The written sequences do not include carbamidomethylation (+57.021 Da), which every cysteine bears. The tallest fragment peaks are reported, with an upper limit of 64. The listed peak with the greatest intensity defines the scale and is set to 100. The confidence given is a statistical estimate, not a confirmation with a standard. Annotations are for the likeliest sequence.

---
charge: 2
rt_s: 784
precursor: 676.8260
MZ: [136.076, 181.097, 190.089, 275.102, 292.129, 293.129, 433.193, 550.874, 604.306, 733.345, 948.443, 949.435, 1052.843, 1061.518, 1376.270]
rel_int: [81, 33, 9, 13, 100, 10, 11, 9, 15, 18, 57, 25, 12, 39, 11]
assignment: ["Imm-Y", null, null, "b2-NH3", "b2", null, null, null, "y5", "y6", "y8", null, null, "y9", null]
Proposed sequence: YQISQETEAQR
Match probability: 90%
PTMs: none; Theoretical neutral mass: 1351.6368 Da; Mass error: +0.5 ppm; Matched intensity: 73%; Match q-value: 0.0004; Order not fixed by the main ion series: Y1-Q2, S4-Q5, T7-R11

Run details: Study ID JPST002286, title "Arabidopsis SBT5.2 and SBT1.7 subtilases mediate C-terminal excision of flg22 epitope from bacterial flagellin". The study sought Arabidopsis apoplastic proteases that cleave bacterial flagellin at the C-terminus of the flg22 epitope. Proteins secreted into submerged culture medium were separated by native two-dimensional electrophoresis, active gel pieces were found with a fluorescence-quenching substrate and identified by in-gel digestion proteomics. Flagellin digests made with medium from wild-type and subtilase mutant plants were compared, and the leaf apoplast proteome was compared with the submerged culture medium proteome. The proteins had been digested by trypsin. Data were collected with HCD fragmentation on Q Exactive.